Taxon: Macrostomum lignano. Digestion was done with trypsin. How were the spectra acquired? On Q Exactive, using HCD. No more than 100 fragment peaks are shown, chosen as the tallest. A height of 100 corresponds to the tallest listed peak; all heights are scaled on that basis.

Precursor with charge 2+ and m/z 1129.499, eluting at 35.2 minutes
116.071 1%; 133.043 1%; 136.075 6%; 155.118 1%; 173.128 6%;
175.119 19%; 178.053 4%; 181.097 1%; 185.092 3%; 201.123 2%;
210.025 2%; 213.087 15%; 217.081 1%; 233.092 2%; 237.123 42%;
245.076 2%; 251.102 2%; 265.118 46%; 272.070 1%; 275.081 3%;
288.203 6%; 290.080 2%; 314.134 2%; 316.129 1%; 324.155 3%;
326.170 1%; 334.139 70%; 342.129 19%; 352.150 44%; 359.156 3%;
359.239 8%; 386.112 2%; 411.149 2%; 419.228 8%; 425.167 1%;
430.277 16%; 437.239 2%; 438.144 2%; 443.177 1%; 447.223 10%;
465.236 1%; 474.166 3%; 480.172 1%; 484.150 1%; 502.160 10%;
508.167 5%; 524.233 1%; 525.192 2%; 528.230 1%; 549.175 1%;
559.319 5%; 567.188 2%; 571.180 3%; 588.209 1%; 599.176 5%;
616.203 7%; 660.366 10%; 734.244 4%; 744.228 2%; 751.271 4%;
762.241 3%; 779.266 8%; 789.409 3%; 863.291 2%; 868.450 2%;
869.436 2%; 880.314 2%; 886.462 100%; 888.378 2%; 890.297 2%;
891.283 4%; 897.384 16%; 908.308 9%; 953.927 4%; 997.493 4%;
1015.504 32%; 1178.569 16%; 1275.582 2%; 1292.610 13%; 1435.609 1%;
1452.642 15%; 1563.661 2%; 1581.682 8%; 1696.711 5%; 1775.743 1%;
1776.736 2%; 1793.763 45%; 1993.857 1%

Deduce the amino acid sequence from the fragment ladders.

A neutral mass of 2256.983 Da follows from the precursor at m/z 1129.499 with charge 2+.

y ladder as read from the C-terminus, with water plus a proton (19.018) as the base:
y1 175.119: +156.101 = R
y2 288.203: +113.084 = L/I
y3 359.239: +71.036 = A
y4 430.277: +71.038 = A
y5 559.319: +129.042 = E
y6 660.366: +101.047 = T
y7 789.409: +129.043 = E
y8 886.462: +97.053 = P
y9 1015.504: +129.042 = E
y10 1178.569: +163.065 = Y
y11 1292.610: +114.041 = N
y12 1452.642: +160.032 = C(+57.02)
y13 1581.682: +129.040 = E
y14 1696.711: +115.029 = D
y15 1793.763: +97.052 = P
From the last y ion to the whole peptide (MH+): 464.23 = an unread stretch

From the N-terminus, the b series, with one proton (1.007) as its origin:
b2 265.118: +264.111 = a gap consistent with T + Y
b3 352.150: +87.032 = S
b4 465.236: +113.086 = L/I

Putting the steps together: [264.111 Da]SLPDEC(cam)NYEPETEAALR. This is not a full sequence. L is written for L/I.

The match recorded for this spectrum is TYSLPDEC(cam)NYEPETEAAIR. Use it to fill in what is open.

264.111: TY, 264.111 by calculation
The whole peptide comes to 2256.984 Da, against 2256.983 measured.

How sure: 99%
Annotated peaks:
  133.04 immonium C(cam)
  136.08 immonium Y
  173.13 int(SL-CO)
  175.12 y1
  185.09 int(PD-CO)
  201.12 int(SL)
  213.09 int(PD)
  217.08 int(DE-CO)
  233.09 int(YS-H2O)
  237.12 a2
  245.08 int(DE)
  251.10 int(YS)
  265.12 b2
  272.07 int(EC(cam)-H2O)
  275.08 int(C(cam)N)
  288.20 y2
  290.08 int(EC(cam))
  324.16 a3
  326.17 int(LPD)
  334.14 b3-H2O
  342.13 int(PDE)
  352.15 b3
  359.24 y3
  430.28 y4
  437.24 a4
  438.14 int(C(cam)NY)
  447.22 b4-H2O
  465.24 b4
  502.16 int(PDEC(cam))
  528.23 int(PETEA)
  559.32 y5
  567.19 int(EC(cam)NY)
  616.20 int(PDEC(cam)N)
  660.37 y6
  779.27 int(PDEC(cam)NY)
  789.41 y7
  868.45 y8-H2O
  869.44 y8-NH3
  886.46 y8
  888.38 y15-H2O++
  897.38 y15++
  953.93 y16++
  997.49 y9-H2O
  1015.50 y9
  1178.57 y10
  1275.58 y11-NH3
  1292.61 y11
  1435.61 y12-NH3
  1452.64 y12
  1563.66 y13-H2O
  1581.68 y13
  1696.71 y14
  1775.74 y15-H2O
  1776.74 y15-NH3
  1793.76 y15